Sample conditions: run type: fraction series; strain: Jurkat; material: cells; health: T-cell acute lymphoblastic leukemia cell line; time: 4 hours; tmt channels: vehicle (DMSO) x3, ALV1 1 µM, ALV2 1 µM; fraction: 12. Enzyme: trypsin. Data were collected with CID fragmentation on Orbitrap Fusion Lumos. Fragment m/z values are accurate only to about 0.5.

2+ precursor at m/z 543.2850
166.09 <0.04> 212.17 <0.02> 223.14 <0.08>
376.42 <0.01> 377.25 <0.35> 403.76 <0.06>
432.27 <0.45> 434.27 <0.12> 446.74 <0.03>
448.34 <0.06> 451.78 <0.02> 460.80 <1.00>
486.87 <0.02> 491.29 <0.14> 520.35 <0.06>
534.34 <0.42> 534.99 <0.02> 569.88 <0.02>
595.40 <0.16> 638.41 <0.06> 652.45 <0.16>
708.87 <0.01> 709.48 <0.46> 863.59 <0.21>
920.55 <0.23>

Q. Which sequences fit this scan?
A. (+229.16)-AFFGGPGGF - confident, 99%

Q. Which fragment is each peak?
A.
m/z 166.09: y1
m/z 223.14: y2
m/z 377.25: y4
m/z 434.27: y5
m/z 448.34: b2
m/z 491.29: y6
m/z 534.34: precursor-H2O(2+)
m/z 595.40: b3
m/z 638.41: y7
m/z 652.45: b4
m/z 709.48: b5
m/z 863.59: b7
m/z 920.55: b8

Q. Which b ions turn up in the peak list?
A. b2, b3, b4, b5, b7 and b8.

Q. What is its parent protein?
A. DnaJ homolog subfamily C member 7 (DNAJC7, Q99615), residues 471 to 479.